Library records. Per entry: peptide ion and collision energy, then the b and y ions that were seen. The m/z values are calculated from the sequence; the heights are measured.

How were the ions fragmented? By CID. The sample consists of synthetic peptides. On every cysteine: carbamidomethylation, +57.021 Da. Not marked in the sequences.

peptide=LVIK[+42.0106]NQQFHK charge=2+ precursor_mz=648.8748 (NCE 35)
213.160 0.07 b2
284.172 0.11 y2
305.700 0.05 b5^2+
326.244 0.03 b3
431.240 0.08 y3
486.257 0.16 y7^2+
496.349 0.09 b4
542.799 1.00 y8^2+
559.299 0.06 y4
575.822 0.07 b9^2+
592.333 0.09 y9^2+
610.392 0.03 b5
687.357 0.05 y5
738.451 0.03 b6
801.400 0.40 y6
866.509 0.05 b7
971.506 0.26 y7
1013.578 0.05 b8
1084.590 0.19 y8
1150.637 0.13 b9

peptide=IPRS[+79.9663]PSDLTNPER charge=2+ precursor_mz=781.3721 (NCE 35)
304.162 0.03 y2
367.245 0.06 b3
401.214 0.22 y3
466.228 0.02 y8^2+
515.257 0.23 y4
534.244 0.09 b4
581.269 0.06 b10^2+
598.253 0.05 y10^2+
616.305 0.11 y5
629.795 0.02 b11^2+
631.296 0.05 b5
676.304 0.81 y11^2+
694.316 0.06 b12^2+
718.328 0.27 b6
724.830 0.31 y12^2+
729.389 1.00 y6
833.355 0.46 b7
844.416 0.11 y7
931.448 0.05 y8
946.439 0.02 b8
1028.501 0.76 y9
1047.487 0.04 b9
1161.530 0.12 b10
1195.499 0.12 y10
1351.600 0.03 y11
1387.625 0.08 b12

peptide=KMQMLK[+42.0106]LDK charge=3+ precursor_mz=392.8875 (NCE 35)
147.113 0.06 y1
188.116 0.04 y3^2+
260.143 0.09 b2
262.140 0.28 y2
273.168 0.17 y4^2+
316.667 0.32 b5^2+
329.710 0.16 y5^2+
375.224 0.82 y3
388.201 0.02 b3
401.719 0.28 b6^2+
458.261 0.25 b7^2+
459.260 0.15 y7^2+
515.775 0.11 b8^2+
519.242 0.71 b4
524.780 0.10 y8^2+
545.329 1.00 y4
632.326 0.11 b5
658.413 0.14 y5
802.431 0.07 b6

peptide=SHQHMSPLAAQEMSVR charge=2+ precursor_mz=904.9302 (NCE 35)
353.157 0.12 b3
361.219 0.03 y3
490.216 0.11 b4
492.260 0.09 y4
594.783 0.02 b11^2+
621.256 0.36 b5
708.288 0.25 b6
724.824 0.02 b13^2+
728.855 0.10 y13^2+
749.361 0.11 y6
792.885 0.16 y14^2+
820.398 0.19 y7
861.414 0.08 y15^2+
891.435 0.14 y8
918.425 0.05 b8
989.462 0.10 b9
1004.519 0.04 y9
1060.499 0.07 b10
1101.572 0.78 y10
1188.558 1.00 b11
1317.600 0.07 b12
1319.645 0.42 y12
1448.641 0.04 b13
1456.703 0.45 y13
1584.762 0.05 y14
1634.741 0.04 b15

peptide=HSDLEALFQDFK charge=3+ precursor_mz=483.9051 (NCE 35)
147.113 0.01 y1
269.137 0.02 y4^2+
291.630 0.03 b5^2+
294.181 0.07 y2
327.148 0.20 b6^2+
340.125 0.01 b3
342.671 0.26 y5^2+
383.690 0.53 b7^2+
399.213 0.34 y6^2+
409.208 0.10 y3
434.732 0.24 y7^2+
453.209 0.06 b4
457.224 0.33 b8^2+
521.254 0.04 b9^2+
537.267 0.29 y4
578.767 0.06 b10^2+
582.252 0.23 b5
652.301 0.13 b11^2+
653.289 0.84 b6
684.335 1.00 y5
766.373 0.28 b7
797.419 0.12 y6
868.456 0.04 y7
913.441 0.02 b8

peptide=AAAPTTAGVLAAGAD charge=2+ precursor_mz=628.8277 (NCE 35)
205.082 0.04 y2
214.119 0.08 b3
262.103 0.09 y3
333.140 0.24 y4
404.178 0.27 y5
412.219 0.29 b5
513.267 0.23 b6
517.262 0.87 y6
584.304 0.54 b7
616.330 0.11 y7
641.325 0.06 b8
673.352 0.67 y8
740.394 1.00 b9
744.389 0.21 y9
845.436 0.73 y10
853.478 0.47 b10
924.515 0.55 b11
995.552 0.33 b12
1043.537 0.62 y12
1052.573 0.12 b13
1123.611 0.02 b14

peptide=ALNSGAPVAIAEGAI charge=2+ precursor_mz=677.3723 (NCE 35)
260.160 0.02 y3
386.203 0.01 b4
389.203 0.03 y4
443.225 0.02 b5
460.240 0.37 y5
514.262 0.34 b6
573.324 0.09 y6
611.315 1.00 b7
644.361 0.29 y7
710.383 0.24 b8
781.420 0.07 b9
840.483 0.65 y9
894.504 0.55 b10
911.520 0.03 y10
965.541 0.07 b11
968.541 0.02 y11
1055.573 0.02 y12
1094.584 0.04 b12
1151.605 0.03 b13
1222.643 0.05 b14

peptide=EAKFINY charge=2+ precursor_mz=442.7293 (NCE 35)
182.081 1.00 y1
201.087 0.03 b2
296.124 0.46 y2
329.182 0.06 b3
342.689 0.14 y5^2+
352.192 0.13 b6^2+
409.208 0.03 y3
556.277 0.03 y4
589.334 0.03 b5
684.372 0.07 y5
703.377 0.42 b6

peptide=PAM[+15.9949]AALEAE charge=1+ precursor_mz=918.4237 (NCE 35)
316.133 0.06 b3
387.170 0.07 b4
458.207 0.23 b5
532.261 0.05 y5
571.291 0.35 b6
603.298 0.04 y6
700.333 0.80 b7
750.334 0.05 y7
771.371 1.00 b8

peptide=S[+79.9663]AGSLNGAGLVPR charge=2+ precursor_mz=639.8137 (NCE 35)
239.043 0.03 b2
272.172 1.00 y2
296.064 0.02 b3
306.695 0.02 y6^2+
371.240 0.52 y3
383.096 0.04 b4
448.769 0.02 y9^2+
484.324 0.11 y4
492.285 0.10 y10^2+
496.180 0.05 b5
520.796 0.14 y11^2+
541.346 0.81 y5
556.315 0.03 y12^2+
610.223 0.06 b6
612.383 0.25 y6
667.245 0.01 b7
669.404 0.28 y7
738.282 0.03 b8
783.447 0.36 y8
896.531 0.10 y9
908.387 0.06 b10
983.563 0.07 y10
1007.456 0.22 b11
1040.585 0.02 y11

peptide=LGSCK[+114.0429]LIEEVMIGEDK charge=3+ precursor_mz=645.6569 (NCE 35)
258.145 0.01 b3
262.140 0.13 y2
330.660 0.01 b5^2+
346.668 0.05 y6^2+
387.202 0.05 b6^2+
391.182 0.16 y3
396.202 0.04 y7^2+
418.175 0.05 b4
443.744 0.26 b7^2+
448.204 1.00 y4
460.723 0.07 y8^2+
508.266 0.12 b8^2+
525.245 0.12 y9^2+
561.288 0.72 y5
572.787 0.42 b9^2+
581.787 0.19 y10^2+
622.321 0.71 b10^2+
638.329 0.02 y11^2+
660.313 0.17 b5
687.841 0.20 b11^2+
692.328 0.90 y6
744.383 0.63 b12^2+
759.398 0.12 y12^2+
772.894 0.27 b13^2+
773.397 0.47 b6
791.397 0.31 y7
837.415 0.21 b14^2+
839.413 0.11 y13^2+
882.929 0.06 y14^2+
886.482 0.37 b7
894.929 0.23 b15^2+
911.440 0.15 y15^2+
920.439 0.28 y8
1015.524 0.08 b8
1049.482 0.30 y9
1144.567 0.06 b9
1162.566 0.05 y10
1243.635 0.04 b10

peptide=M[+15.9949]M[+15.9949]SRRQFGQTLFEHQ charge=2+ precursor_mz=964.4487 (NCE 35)
774.378 0.06 y6
817.413 0.12 y13^2+
822.885 0.53 b13^2+
890.931 0.12 y14^2+
891.414 1.00 b14^2+
902.437 0.18 y7

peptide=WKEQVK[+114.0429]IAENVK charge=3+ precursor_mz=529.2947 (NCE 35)
158.094 0.02 b2^2+
246.181 0.02 y2
280.656 0.01 y5^2+
286.645 0.02 b4^2+
315.182 0.09 b2
336.179 0.02 b5^2+
337.198 0.05 y6^2+
360.224 0.07 y3
444.224 0.05 b3
457.248 0.42 b6^2+
458.267 0.91 y7^2+
489.267 0.29 y4
507.801 0.21 y8^2+
513.790 0.31 b7^2+
549.309 0.10 b8^2+
560.304 1.00 y5
572.283 0.07 b4
613.830 0.03 b9^2+
636.351 0.16 y10^2+
670.852 0.03 b10^2+
671.351 0.32 b5
673.388 0.95 y6
700.399 0.24 y11^2+
720.386 0.15 b11^2+
913.489 0.03 b6
915.526 0.06 y7